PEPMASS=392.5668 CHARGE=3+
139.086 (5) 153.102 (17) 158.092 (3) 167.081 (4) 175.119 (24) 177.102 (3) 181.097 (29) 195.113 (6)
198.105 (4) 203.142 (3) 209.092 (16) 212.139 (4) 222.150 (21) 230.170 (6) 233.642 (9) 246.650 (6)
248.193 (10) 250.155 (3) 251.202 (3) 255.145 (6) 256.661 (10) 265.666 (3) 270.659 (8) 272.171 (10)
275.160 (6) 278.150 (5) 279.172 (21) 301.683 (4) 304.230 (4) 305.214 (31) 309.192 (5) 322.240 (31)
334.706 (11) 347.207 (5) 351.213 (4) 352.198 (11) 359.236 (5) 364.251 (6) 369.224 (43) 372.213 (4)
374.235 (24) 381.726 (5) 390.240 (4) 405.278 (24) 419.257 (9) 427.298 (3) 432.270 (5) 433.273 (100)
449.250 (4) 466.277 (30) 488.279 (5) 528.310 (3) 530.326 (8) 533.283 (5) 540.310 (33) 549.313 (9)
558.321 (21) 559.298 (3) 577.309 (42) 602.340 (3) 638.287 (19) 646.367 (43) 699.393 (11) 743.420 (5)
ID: [TMTpro]-QPPT[Dehydrated]PPPR
Reliability: 0.90
Other candidates: none found
Modifications: a TMTpro tag on the N-terminus and dehydration on T4 | Monoisotopic mass: 1174.6783 Da | Matched intensity: 52% | Backbone bonds with an ion: 7 of 7 | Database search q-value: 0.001 | From protein: Rho guanine nucleotide exchange factor 17 (ARHGEF17, Q96PE2) | Protein positions: 167-174 | Protein's organism: Homo sapiens | Observed mass: 1174.679 Da
Assigned peaks:
  175.119 y1
  272.171 y2
  369.224 y3
  466.277 y4
  233.642 y4++
  549.313 y5
  275.160 y5++
  646.367 y6
  743.420 y7
  372.213 y7++
  433.273 b1
  530.326 b2
  158.092 y1-NH3
  255.145 y2-NH3
  351.213 y3-H2O
  352.198 y3-NH3
  449.250 y4-NH3
  405.278 a1
  153.102 internal-PT[Dehydrated]-CO
  181.097 internal-PT[Dehydrated]
  195.113 internal-PP
  278.150 internal-PPT[Dehydrated]
  305.214 intact tag

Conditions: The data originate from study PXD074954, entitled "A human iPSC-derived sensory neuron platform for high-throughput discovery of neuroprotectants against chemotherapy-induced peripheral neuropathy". The sample is from Homo sapiens. Experimental condition: run type: fraction series; extract: Fe-NTA phosphopeptide enrichment; fraction: 9. Proteins were cut into peptides with trypsin. Measured on Orbitrap Ascend (HCD).